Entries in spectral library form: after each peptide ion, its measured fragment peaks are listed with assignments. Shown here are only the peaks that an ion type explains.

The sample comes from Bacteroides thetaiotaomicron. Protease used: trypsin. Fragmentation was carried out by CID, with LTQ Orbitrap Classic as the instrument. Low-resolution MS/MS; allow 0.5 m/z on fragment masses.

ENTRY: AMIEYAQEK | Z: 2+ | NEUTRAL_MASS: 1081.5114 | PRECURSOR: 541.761
[175.07,9] (a2)
[203.08,18] (b2)
[258.19,5] (y2-H2O)
[276.21,5] (y2)
[316.18,9] (b3)
[386.32,3] (y3-H2O)
[404.33,11] (y3)
[440.87,57] (y7²⁺)
[445.24,18] (b4)
[446.28,5] (b4 iso1)
[475.33,20] (y4)
[608.25,10] (b5)
[638.40,54] (y5)
[679.46,12] (b6)
[767.43,72] (y6)
[863.50,5] (y7-NH3)
[880.50,100] (y7)
[881.62,3] (y7 iso1)
[936.48,10] (b8)
Probability: 99%

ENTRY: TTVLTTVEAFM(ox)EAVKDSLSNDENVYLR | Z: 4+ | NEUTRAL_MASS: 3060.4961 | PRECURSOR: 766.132
[288.21,16] (y2)
[451.35,100] (y3)
[452.46,14] (y3 iso1)
[550.48,12] (y4)
[555.43,18] (y9²⁺)
[664.47,27] (y5)
[705.91,10] (b13²⁺)
[746.44,57] (b14-H2O²⁺)
[793.49,19] (y6)
[794.46,12] (y6 iso1)
[877.19,22] (b16²⁺)
[908.52,21] (y7)
[920.43,27] (b17²⁺)
[977.08,18] (b18²⁺)
[1020.50,9] (b19²⁺)
[1022.51,17] (y8)
[1109.63,22] (y9)
[1110.70,9] (y9 iso1)
[1257.04,20] (b23²⁺)
[1306.40,29] (b24²⁺)
[1387.99,22] (b25²⁺)
Probability: 99%

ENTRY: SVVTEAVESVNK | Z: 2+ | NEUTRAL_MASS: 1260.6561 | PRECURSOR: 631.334
[261.28,14] (y2)
[360.33,10] (y3)
[447.35,66] (y4)
[498.27,11] (b5-H2O)
[516.28,14] (b5)
[538.41,16] (y10²⁺)
[558.34,11] (y5-H2O)
[576.42,45] (y5)
[587.25,31] (b6)
[622.51,100] (precursor-H2O²⁺)
[675.42,42] (y6)
[686.38,51] (b7)
[746.52,42] (y7)
[815.35,87] (b8)
[875.57,17] (y8)
[884.38,8] (b9-H2O)
[902.41,24] (b9)
[976.60,44] (y9)
[1001.39,17] (b10)
[1075.68,48] (y10)
[1115.53,27] (b11)
Probability: 99%

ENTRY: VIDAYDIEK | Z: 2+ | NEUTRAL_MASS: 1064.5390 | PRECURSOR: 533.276
[185.13,9] (a2)
[213.09,13] (b2)
[328.33,3] (b3)
[399.29,2] (b4)
[504.30,3] (y4)
[524.49,7] (precursor-H2O²⁺)
[562.29,1] (b5)
[667.47,8] (y5)
[738.43,7] (y6)
[853.42,100] (y7)
[854.43,2] (y7 iso1)
[919.41,2] (b8)
Probability: 99%

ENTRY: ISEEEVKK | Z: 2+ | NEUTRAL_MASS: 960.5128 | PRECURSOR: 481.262
[201.06,2] (b2)
[372.33,4] (y6-H2O²⁺)
[374.28,3] (y3)
[381.31,3] (y6²⁺)
[424.79,18] (y7²⁺)
[472.38,100] (precursor-H2O²⁺)
[503.35,3] (y4)
[632.45,5] (y5)
[687.30,3] (b6)
[743.50,2] (y6-H2O)
[761.46,16] (y6)
[848.51,14] (y7)
Probability: 99%

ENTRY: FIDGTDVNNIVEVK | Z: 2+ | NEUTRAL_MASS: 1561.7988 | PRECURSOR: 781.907
[246.18,12] (y2)
[357.26,18] (y3-H2O)
[375.25,37] (y3)
[376.34,13] (y3 iso1)
[516.33,10] (b5-H2O)
[587.27,16] (y5)
[631.36,10] (b6-H2O)
[649.32,14] (b6)
[651.88,37] (y12²⁺)
[730.39,14] (b7-H2O)
[748.34,28] (b7)
[772.94,93] (precursor-H2O²⁺)
[815.53,68] (y7)
[914.54,36] (y8)
[1029.56,78] (y9)
[1071.50,13] (b10-H2O)
[1072.57,23] (b10-NH3)
[1089.38,26] (b10)
[1130.65,21] (y10)
[1169.58,10] (y11-H2O)
[1170.65,12] (y11-NH3 or b11-H2O)
[1171.64,16] (b11-NH3)
[1187.65,47] (y11)
[1284.67,15] (y12-H2O)
[1299.53,18] (b12-H2O)
[1302.61,100] (y12)
[1303.70,11] (y12 iso1)
[1398.61,17] (b13-H2O)
[1399.79,11] (b13-H2O iso1)
[1416.71,49] (b13)
Probability: 99%